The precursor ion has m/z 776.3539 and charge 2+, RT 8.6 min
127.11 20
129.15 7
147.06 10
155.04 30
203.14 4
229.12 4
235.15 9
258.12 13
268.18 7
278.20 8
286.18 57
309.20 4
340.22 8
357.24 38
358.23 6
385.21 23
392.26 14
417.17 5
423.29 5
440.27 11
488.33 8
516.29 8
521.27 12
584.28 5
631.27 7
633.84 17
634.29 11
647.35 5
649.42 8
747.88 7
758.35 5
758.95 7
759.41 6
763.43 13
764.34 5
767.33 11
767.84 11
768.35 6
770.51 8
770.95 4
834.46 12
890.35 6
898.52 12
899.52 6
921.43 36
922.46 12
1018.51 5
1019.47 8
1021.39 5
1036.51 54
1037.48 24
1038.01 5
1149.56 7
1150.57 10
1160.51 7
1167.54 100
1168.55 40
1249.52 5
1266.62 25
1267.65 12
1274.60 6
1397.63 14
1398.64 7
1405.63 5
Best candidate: GPMVMDSANKENMK, confident
PTMs: none; Theoretical neutral mass: 1550.6891 Da; Mass error: +2.7 ppm; Explained intensity: 82%; Bond coverage: 13 of 13; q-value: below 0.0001; Protein match: Ketol-acid reductoisomerase (NADP(+)) (ilvC, A9A2E4); Organism: Nitrosopumilus maritimus; Precursor neutral mass: 1550.693 Da; Order not fixed by the main ion series: none
Fragment annotation:
127.11 20 a2
129.15 7 y1-H2O
147.06 10 y1
155.04 30 b2
203.14 4 n/a
229.12 4 n/a
235.15 9 n/a
258.12 13 a3
268.18 7 b3-H2O
278.20 8 y2
286.18 57 b3
309.20 4 n/a
340.22 8 n/a
357.24 38 a4
358.23 6 n/a
385.21 23 b4
392.26 14 y3
417.17 5 n/a
423.29 5 n/a
440.27 11 n/a
488.33 8 a5
516.29 8 b5
521.27 12 y4
584.28 5 y10++
631.27 7 b6
633.84 17 y11++
634.29 11 n/a
647.35 5 n/a
649.42 8 y5
747.88 7 y13++
758.35 5 n/a
758.95 7 n/a
759.41 6 n/a
763.43 13 y6
764.34 5 y6 isotope
767.33 11 prec-H2O++
767.84 11 n/a
768.35 6 n/a
770.51 8 n/a
770.95 4 n/a
834.46 12 y7
890.35 6 n/a
898.52 12 n/a
899.52 6 n/a
921.43 36 y8
922.46 12 y8 isotope
1018.51 5 y9-H2O
1019.47 8 y9-NH3
1021.39 5 n/a
1036.51 54 y9
1037.48 24 y9 isotope
1038.01 5 n/a
1149.56 7 y10-H2O
1150.57 10 y10-NH3
1160.51 7 b11
1167.54 100 y10
1168.55 40 y10 isotope
1249.52 5 y11-NH3
1266.62 25 y11
1267.65 12 y11 isotope
1274.60 6 b12
1397.63 14 y12
1398.64 7 y12 isotope
1405.63 5 b13

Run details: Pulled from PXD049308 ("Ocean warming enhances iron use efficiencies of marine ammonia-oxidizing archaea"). Sampled organism(s): Nitrosopumilus maritimus SCM1. Recorded for this sample: strain: SCM1; material: whole cells; medium: trace metal clean medium with 1 mM ammonia. Digest: trypsin. Instrument = Orbitrap Fusion. Expect fragment mass errors of up to 0.5 m/z.